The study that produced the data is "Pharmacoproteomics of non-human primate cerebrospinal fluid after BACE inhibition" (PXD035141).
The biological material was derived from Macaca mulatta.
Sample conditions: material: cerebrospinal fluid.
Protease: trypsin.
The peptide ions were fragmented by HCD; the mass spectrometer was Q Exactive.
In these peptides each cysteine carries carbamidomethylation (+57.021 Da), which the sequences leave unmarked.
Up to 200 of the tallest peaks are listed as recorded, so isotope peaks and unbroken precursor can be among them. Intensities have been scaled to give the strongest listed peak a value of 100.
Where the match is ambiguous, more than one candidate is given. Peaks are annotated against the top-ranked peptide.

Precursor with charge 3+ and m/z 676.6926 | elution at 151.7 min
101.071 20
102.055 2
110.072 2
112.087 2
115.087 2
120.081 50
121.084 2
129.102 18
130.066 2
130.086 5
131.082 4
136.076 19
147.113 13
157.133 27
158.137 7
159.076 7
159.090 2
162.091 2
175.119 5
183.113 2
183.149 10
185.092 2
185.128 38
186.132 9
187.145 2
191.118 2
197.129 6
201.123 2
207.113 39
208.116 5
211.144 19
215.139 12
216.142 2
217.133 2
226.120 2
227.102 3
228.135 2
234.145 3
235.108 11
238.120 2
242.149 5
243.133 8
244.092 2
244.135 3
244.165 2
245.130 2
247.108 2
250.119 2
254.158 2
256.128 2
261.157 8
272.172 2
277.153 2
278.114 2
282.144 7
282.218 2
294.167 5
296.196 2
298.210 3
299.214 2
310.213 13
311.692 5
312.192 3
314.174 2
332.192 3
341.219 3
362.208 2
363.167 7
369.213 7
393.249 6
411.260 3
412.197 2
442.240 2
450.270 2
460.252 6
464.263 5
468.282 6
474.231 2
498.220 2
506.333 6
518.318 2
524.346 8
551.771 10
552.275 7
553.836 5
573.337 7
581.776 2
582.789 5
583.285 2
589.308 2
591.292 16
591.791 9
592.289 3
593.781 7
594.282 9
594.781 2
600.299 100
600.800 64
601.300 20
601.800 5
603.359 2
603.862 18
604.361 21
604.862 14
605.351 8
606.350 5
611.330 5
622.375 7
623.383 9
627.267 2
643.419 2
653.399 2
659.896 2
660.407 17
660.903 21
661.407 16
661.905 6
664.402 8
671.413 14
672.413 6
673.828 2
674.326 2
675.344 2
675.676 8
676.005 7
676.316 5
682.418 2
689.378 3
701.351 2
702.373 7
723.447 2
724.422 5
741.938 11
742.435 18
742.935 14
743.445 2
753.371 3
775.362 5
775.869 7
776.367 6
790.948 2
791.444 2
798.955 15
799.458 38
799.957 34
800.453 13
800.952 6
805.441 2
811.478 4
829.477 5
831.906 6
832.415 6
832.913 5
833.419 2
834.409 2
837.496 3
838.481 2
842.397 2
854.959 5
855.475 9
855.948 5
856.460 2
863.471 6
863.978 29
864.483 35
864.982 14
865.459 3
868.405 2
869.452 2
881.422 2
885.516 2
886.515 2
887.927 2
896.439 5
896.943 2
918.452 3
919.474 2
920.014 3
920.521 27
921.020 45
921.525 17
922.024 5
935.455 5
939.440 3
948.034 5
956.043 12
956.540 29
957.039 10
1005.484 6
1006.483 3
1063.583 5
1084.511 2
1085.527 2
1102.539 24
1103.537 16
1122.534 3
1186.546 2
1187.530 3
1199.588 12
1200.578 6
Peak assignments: 147.113 y1, 261.157 y2, 131.082 y2 2+, 332.192 y3, 460.252 y4, 573.337 y5, 702.373 y6, 918.452 y8, 1005.484 y9, 1102.539 y10, 551.771 y10 2+, 1199.588 y11, 600.299 y11 2+, 673.828 y12 2+, 159.076 b2, 256.128 b3, 369.213 b4, 468.282 b5, 682.418 b7, 829.477 b8, 129.102 y1-H2O, 130.086 y1-NH3, 442.240 y4-H2O, 591.292 y11-H2O 2+, 238.120 b3-H2O, 450.270 b5-H2O, 664.402 b7-H2O, 811.478 b8-H2O, 228.135 a3, 341.219 a4, 282.144 PPS internal, 310.213 PLV internal, 362.208 TLF internal, 411.260 PLVT internal, 498.220 PPSSE internal, 524.346 PLVTL internal, 671.413 PLVTLF internal, 101.071 immonium Q, 102.055 immonium E, 120.081 immonium F, 121.084 immonium F isotope, 552.275 y10 2+ isotope, 591.791 y11-H2O 2+ isotope, 592.289 y11-H2O 2+ 2nd isotope, 600.800 y11 2+ isotope, 601.300 y11 2+ 2nd isotope, 601.800 y11 2+ 3rd isotope, 672.413 PLVTLF internal isotope, 674.326 y12 2+ isotope, 1006.483 y9 isotope, 1103.537 y10 isotope
Proposed peptides: {"ASPLVTLFPPSSEELQANK": "firm, 99%"}
Mods: none | Formula: C91H146N22O30 | Theoretical neutral mass: 2027.0575 Da | Precursor error: -0.8 ppm | Matched intensity: 34% | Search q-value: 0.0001 | Precursor neutral mass: 2027.056 Da | Order taken from the database: A1-S2, T6-L7, S12-E13